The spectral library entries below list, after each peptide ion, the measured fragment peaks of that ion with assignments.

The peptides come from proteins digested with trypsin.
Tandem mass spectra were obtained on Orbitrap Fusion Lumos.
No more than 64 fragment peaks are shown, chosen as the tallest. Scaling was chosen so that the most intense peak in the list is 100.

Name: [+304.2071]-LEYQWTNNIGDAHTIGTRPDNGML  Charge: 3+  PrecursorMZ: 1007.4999
<peaks>
> 110.071/14 = imm(H)
> 159.091/24 = imm(W)
> 209.103/6 = internal AH
> 226.825/23
> 229.093/5 = internal NN
> 305.214/4 = cleaved tag
> 330.139/7 = internal TNN
> 355.706/4
> 390.303/7 = a1
> 418.298/18 = b1
> 419.734/6
> 512.774/8
> 547.340/38 = b2
> 563.299/6
> 563.799/8
> 619.827/6
> 646.281/8 = y6
> 647.323/7 = y12-H2O 2+
> 656.325/6 = y12 2+
> 668.828/6
> 677.341/12
> 682.406/5 = a3
> 682.836/6 = y13-H2O 2+
> 710.403/33 = b3
> 727.430/6
> 733.883/9
> 741.390/5
> 802.386/6 = y7
> 810.469/7 = a4
> 838.462/100 = b4
> 903.432/6 = y8
> 924.454/8
> 952.467/6
> 960.453/49 = y9
> 965.974/8
> 974.977/6
> 978.523/8
> 996.154/6
> 996.533/11
> 1001.826/16 = parent-NH3 3+
> 1024.540/26 = b5
> 1073.537/32 = y10
> 1107.578/4 = b6-H2O
> 1121.541/7
> 1125.590/12 = b6
> 1156.577/5 = y11-H2O
> 1157.561/5 = y11-NH3
> 1174.585/48 = y11
> 1239.630/9 = b7
> 1311.643/23 = y12
> 1353.673/11 = b8
> 1382.680/22 = y13
> 1422.159/5
> 1430.679/6
> 1497.691/7
> 1536.739/5
> 1537.718/5
> 1554.728/41 = y15
> 1638.803/7 = b11
> 1667.815/8 = y16
> 1781.864/5 = y17
> 1895.900/4 = y18
> 1997.944/5
> 2981.189/5
</peaks>
Confidence in the match: 99%

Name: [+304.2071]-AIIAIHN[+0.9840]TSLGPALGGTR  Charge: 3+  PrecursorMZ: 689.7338
<peaks>
> 110.071/59 = imm(H)
> 226.821/44
> 230.169/16
> 233.180/9
> 253.093/15 = internal HN[+0.9840]
> 305.213/18 = cleaved tag
> 337.232/6
> 376.252/21 = b1
> 376.288/14
> 388.287/7
> 390.212/7 = y4
> 392.246/6
> 404.282/49
> 434.257/7
> 450.318/5
> 451.319/47
> 462.805/5
> 489.335/39 = b2
> 517.366/22
> 519.817/15 = b7 2+
> 538.351/6
> 547.341/5
> 548.342/6
> 550.389/16
> 562.352/16
> 579.378/16
> 602.419/53 = b3
> 621.424/26
> 646.408/36
> 662.416/31
> 673.456/100 = b4
> 711.381/5 = y8-NH3
> 728.403/36 = y8
> 734.507/16
> 759.491/31
> 786.540/58 = b5
> 830.528/35
> 841.488/12 = y9
> 857.448/5
> 857.954/6
> 863.548/18
> 877.503/5
> 928.512/22 = y10
> 929.615/20
> 953.579/31
> 955.082/27
> 976.634/27
> 1029.562/47 = y11
> 1075.704/8
> 1098.598/6
> 1126.582/6 = y12-H2O
> 1127.576/7 = y12-NH3
> 1144.591/58 = y12
> 1150.747/5
> 1217.773/9
> 1218.774/48
> 1220.780/34
> 1224.792/27
> 1281.658/17 = y13
> 1395.733/5
> 1745.025/9
> 1749.040/5
> 1751.032/7
> 1753.045/5
</peaks>
Confidence in the match: 99%

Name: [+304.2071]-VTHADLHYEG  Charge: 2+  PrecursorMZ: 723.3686
<peaks>
> 110.071/32 = imm(H)
> 221.162/2
> 223.155/3 = internal LH-CO
> 226.811/8
> 226.827/20
> 230.170/3
> 251.150/8 = internal LH
> 265.118/3 = internal YE-CO
> 273.134/4 = internal HY-CO
> 293.113/3 = internal YE
> 301.128/8 = internal HY
> 305.214/4 = cleaved tag
> 307.701/2
> 312.692/3
> 321.698/4
> 323.227/2
> 327.967/2
> 357.217/6
> 366.177/4 = internal DLH
> 368.145/2 = y3
> 404.283/13 = b1
> 412.160/4
> 414.214/5 = internal LHY
> 414.730/100 = b5 2+
> 425.178/3 = internal THAD
> 437.213/3 = internal HADL
> 451.319/4
> 457.275/14
> 471.272/21 = b6 2+
> 505.203/11 = y4
> 505.329/10 = b2
> 516.799/7
> 517.809/2
> 525.803/39
> 530.652/2
> 530.794/2 = b7-H2O 2+
> 539.801/28 = b7 2+
> 607.337/4
> 614.396/3 = a3
> 618.287/3 = y5
> 621.333/7 = b8 2+
> 624.379/2 = b3-H2O
> 638.307/2
> 642.389/8 = b3
> 667.314/2
> 685.855/4 = b9 2+
> 713.426/7 = b4
> 733.314/2 = y6
> 745.450/2
> 745.523/2
> 756.470/2
> 810.449/2 = b5-H2O
> 828.452/55 = b5
> 913.543/6 = a6
> 941.418/3 = y8
> 941.536/38 = b6
> 1012.490/2
> 1078.609/2
> 1284.651/2
> 1286.639/3
> 1287.637/4
> 1290.673/3
> 1483.542/2
</peaks>
Confidence in the match: 99%

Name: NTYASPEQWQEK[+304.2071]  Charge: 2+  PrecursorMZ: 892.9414
<peaks>
> 136.076/54 = imm(Y)
> 171.076/6
> 188.103/22 = a2
> 198.087/14 = b2-H2O
> 199.108/5 = internal PE-CO
> 216.097/47 = b2
> 226.811/5
> 226.827/22
> 227.102/24 = internal PE
> 230.170/5
> 235.107/9 = internal YA
> 244.129/5
> 258.108/7 = internal EQ
> 265.118/8 = internal TY
> 296.124/6 = internal SPE-H2O
> 314.135/9 = internal SPE
> 315.145/8 = internal QW
> 322.140/13 = internal YAS
> 333.155/8
> 334.139/10
> 351.165/8 = a3
> 355.161/57 = internal PEQ
> 361.150/36 = b3-H2O
> 379.160/48 = b3
> 388.287/8
> 407.155/8
> 426.176/6
> 432.188/6 = b4-H2O
> 433.172/8 = b4-NH3
> 442.192/12 = internal SPEQ
> 450.198/26 = b4
> 451.319/86 = y1
> 492.209/5
> 502.778/9
> 513.243/7
> 519.218/14 = b5-H2O
> 537.230/9 = b5
> 541.239/13 = internal PEQW
> 562.351/14 = y2-H2O
> 580.362/100 = y2
> 600.279/5
> 615.823/6 = y7-H2O 2+
> 616.317/15 = y7-NH3 2+
> 624.830/38 = y7 2+
> 628.271/6
> 668.344/9 = y8 2+
> 669.298/8 = internal PEQWQ
> 690.409/12 = y3-H2O
> 691.394/32 = y3-NH3
> 708.420/97 = y3
> 798.338/9 = internal PEQWQE
> 859.461/7
> 1004.544/8 = y5-H2O
> 1005.532/26 = y5-NH3
> 1019.494/5
> 1022.556/25 = y5
> 1091.529/6
> 1151.601/15 = y6
> 1230.644/6 = y7-H2O
> 1231.622/10 = y7-NH3
> 1248.653/93 = y7
> 1318.657/5 = y8-NH3
> 1335.686/33 = y8
> 1406.723/14 = y9
</peaks>
Confidence in the match: 99%

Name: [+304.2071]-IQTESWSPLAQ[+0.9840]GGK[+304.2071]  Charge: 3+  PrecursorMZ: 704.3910
<peaks>
> 159.091/25 = imm(W)
> 183.149/27 = internal PL-CO
> 201.086/4 = internal AQ[+0.9840]
> 211.143/18 = internal PL
> 226.811/15
> 226.827/37
> 230.170/7
> 256.108/4
> 280.164/4
> 282.181/21 = internal PLA
> 305.213/13 = cleaved tag
> 310.139/5
> 315.200/6
> 323.667/4
> 369.212/4 = internal SPLA
> 379.721/9
> 388.287/8
> 388.728/4
> 390.303/5 = a1
> 411.223/9 = internal PLAQ[+0.9840]
> 414.232/9
> 418.297/23 = b1
> 420.241/22
> 432.243/9
> 451.320/29 = y1
> 488.292/28 = y7 2+
> 498.255/6
> 508.341/33 = y2
> 516.276/10
> 517.295/6
> 518.295/9
> 546.357/25 = b2
> 550.386/10
> 564.359/6
> 565.362/100 = y3
> 568.796/6
> 604.362/9
> 605.364/39
> 608.821/4
> 647.399/26 = b3
> 659.292/3
> 676.381/47
> 687.388/4
> 694.404/55 = y4
> 764.438/5
> 765.441/50 = y5
> 776.445/40 = b4
> 845.467/30 = b5-H2O
> 863.477/54 = b5
> 878.527/12 = y6
> 886.127/5
> 887.133/7
> 975.579/30 = y7
> 989.522/20
> 1007.535/10
> 1021.564/9 = a6
> 1031.548/10 = b6-H2O
> 1049.558/12 = b6
> 1108.585/6
> 1118.576/35 = b7-H2O
> 1136.589/43 = b7
> 1143.556/4
> 1247.643/5
> 1249.640/8
</peaks>
Confidence in the match: 99%